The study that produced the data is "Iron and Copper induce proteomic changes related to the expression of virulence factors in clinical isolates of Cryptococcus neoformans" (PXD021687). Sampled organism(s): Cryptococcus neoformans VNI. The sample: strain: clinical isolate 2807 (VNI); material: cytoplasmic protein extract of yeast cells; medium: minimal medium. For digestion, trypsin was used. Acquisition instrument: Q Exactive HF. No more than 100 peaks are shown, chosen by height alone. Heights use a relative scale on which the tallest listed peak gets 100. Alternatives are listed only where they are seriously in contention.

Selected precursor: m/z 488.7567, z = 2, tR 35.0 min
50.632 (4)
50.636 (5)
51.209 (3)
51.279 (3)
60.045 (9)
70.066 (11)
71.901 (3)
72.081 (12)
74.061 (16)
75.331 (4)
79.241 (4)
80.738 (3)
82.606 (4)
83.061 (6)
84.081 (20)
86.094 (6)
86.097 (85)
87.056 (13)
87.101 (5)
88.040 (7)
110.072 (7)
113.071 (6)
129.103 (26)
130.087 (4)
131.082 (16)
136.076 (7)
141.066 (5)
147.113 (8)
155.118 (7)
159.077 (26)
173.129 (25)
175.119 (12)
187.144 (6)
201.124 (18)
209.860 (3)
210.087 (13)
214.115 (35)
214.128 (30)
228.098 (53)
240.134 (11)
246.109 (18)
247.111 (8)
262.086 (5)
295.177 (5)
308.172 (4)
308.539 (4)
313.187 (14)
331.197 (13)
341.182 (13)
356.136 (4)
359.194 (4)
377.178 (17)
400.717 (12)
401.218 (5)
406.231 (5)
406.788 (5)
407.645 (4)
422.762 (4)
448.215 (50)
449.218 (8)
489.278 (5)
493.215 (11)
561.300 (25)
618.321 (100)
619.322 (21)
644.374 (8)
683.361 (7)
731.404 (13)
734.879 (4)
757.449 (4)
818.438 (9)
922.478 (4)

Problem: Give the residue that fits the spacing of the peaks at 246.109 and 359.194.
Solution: The interval measures 113.085 and matches leucine or isoleucine (L/I), residue mass 113.084.

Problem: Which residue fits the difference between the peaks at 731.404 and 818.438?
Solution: The observed gap, 87.034, agrees with the residue mass of serine (S), 87.032.

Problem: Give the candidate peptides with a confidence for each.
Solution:
1. ASSLGLASDR (confident)

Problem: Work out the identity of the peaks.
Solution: 60.045 imm. S, 86.097 imm. L/I, 87.101 imm. L/I isotope, 88.040 imm. D, 131.082 a2+, 141.066 b2-H2O+, 159.077 b2+, 173.129 internal SL-CO, 175.119 y1+, 201.124 internal SL, 228.098 b3-H2O+, 246.109 b3+, 331.197 a4+, 341.182 b4-H2O+, 359.194 b4+, 377.178 y3+, 400.717 y8-H2O++, 401.218 y8-H2O++ isotope, 448.215 y4+, 449.218 y4+ isotope, 561.300 y5+, 618.321 y6+, 619.322 y6+ isotope, 731.404 y7+, 818.438 y8+

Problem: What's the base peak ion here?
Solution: Peak m/z 618.321 -> y6+: the last 6 residues (GLASDR), charge 1+.